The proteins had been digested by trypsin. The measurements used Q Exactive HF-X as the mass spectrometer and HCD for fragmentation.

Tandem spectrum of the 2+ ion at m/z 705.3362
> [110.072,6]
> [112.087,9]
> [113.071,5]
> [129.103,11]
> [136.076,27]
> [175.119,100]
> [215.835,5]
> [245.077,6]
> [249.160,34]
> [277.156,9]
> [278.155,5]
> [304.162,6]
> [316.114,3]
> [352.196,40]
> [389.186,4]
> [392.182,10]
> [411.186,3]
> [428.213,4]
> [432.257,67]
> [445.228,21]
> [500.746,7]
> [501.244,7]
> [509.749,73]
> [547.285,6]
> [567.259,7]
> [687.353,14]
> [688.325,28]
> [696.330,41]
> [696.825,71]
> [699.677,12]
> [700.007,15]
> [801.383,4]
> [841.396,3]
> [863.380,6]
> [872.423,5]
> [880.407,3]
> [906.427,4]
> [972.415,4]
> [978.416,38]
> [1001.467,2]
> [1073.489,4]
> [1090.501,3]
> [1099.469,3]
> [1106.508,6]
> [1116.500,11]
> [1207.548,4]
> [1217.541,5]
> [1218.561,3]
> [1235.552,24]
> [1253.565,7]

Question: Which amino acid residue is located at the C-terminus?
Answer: Arginine, R.

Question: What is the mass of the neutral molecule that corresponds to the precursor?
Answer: (m/z − 1.00728) × 2 = 1408.658 Da.

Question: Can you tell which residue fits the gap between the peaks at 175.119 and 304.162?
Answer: The observed gap, 129.043, agrees with the residue mass of glutamate (E), 129.043.

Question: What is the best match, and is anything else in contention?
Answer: YLDEADRDKER - high, 99%

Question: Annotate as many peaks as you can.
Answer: {"Imm-R-NH3": 112.087, "Imm-Y": 136.076, "y1": 175.119, "internal DE": 245.077, "a2": 249.160, "b2": 277.156, "y2": 304.162, "internal DEA": 316.114, "y5++": 352.196, "b3": 392.182, "y3": 432.257, "y7++": 445.228, "y8-H2O++": 500.746, "y8-H2O++ isotope": 501.244, "y8++": 509.749, "y4": 547.285, "y9++": 567.259, "precursor-H2O++": 696.330, "precursor-NH3++": 696.825, "y6-NH3": 801.383, "b7": 863.380, "y7-NH3": 872.423, "b8": 978.416, "y8-NH3": 1001.467, "b9": 1106.508, "y9-NH3": 1116.500, "b10-H2O": 1217.541, "b10": 1235.552}